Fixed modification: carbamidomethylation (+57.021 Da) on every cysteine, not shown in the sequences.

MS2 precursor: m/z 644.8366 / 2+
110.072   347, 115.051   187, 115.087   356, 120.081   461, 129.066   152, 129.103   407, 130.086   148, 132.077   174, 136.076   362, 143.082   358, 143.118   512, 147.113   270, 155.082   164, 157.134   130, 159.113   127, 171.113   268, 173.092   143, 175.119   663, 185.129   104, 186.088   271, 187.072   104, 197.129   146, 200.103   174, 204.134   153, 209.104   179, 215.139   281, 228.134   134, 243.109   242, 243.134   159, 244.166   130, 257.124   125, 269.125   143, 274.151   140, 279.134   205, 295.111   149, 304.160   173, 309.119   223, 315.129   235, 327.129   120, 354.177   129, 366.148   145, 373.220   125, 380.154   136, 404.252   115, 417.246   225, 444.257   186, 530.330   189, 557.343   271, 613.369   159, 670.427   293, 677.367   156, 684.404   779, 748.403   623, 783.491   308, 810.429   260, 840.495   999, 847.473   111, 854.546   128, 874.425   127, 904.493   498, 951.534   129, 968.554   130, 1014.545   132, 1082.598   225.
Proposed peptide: AAGGQGVAM(ox)ILER (99%)
Monoisotopic mass: 1287.6605 Da; Matched intensity: 44%; Bond coverage: 11 of 12; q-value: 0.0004; Neutral mass: 1287.659 Da; Specificity: one end was not made by the enzyme; Order taken from the database: none
Matched peaks:
110.072   347 <none>, 115.051   187 <none>, 115.087   356 <a2+>, 120.081   461 <none>, 129.066   152 <none>, 129.103   407 <none>, 130.086   148 <none>, 132.077   174 <none>, 136.076   362 <none>, 143.082   358 <b2+>, 143.118   512 <none>, 147.113   270 <none>, 155.082   164 <none>, 157.134   130 <none>, 159.113   127 <none>, 171.113   268 <none>, 173.092   143 <none>, 175.119   663 <y1+>, 185.129   104 <none>, 186.088   271 <int AGG>, 187.072   104 <none>, 197.129   146 <none>, 200.103   174 <b3+>, 204.134   153 <none>, 209.104   179 <none>, 215.139   281 <none>, 228.134   134 <int GVA>, 243.109   242 <int GGQ>, 243.134   159 <none>, 244.166   130 <none>, 257.124   125 <b4+>, 269.125   143 <none>, 274.151   140 <none>, 279.134   205 <none>, 295.111   149 <none>, 304.160   173 <y2+>, 309.119   223 <none>, 315.129   235 <none>, 327.129   120 <none>, 354.177   129 <none>, 366.148   145 <none>, 373.220   125 <none>, 380.154   136 <none>, 404.252   115 <none>, 417.246   225 <y3+>, 444.257   186 <none>, 530.330   189 <y4+>, 557.343   271 <none>, 613.369   159 <y5-CH4SO+>, 670.427   293 <none>, 677.367   156 <y5+>, 684.404   779 <y6-CH4SO+>, 748.403   623 <y6+>, 783.491   308 <none>, 810.429   260 <none>, 840.495   999 <y8-CH4SO+>, 847.473   111 <y7+>, 854.546   128 <none>, 874.425   127 <none>, 904.493   498 <y8+>, 951.534   129 <none>, 968.554   130 <y9-CH4SO+>, 1014.545   132 <y9-H2O+>, 1082.598   225 <y11-CH4SO+>.

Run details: The study covers Spodoptera frugiperda and Trichoplusia ni. Sample details: strain: Sf21; material: cells; extract: tryptic peptides, high pH reversed-phase prefractionated; method: MaxQuant Andromeda peak list, HCD FTMS. The digesting enzyme was trypsin. Where isotope peaks gave a fragment's charge, it was converted to its singly charged m/z.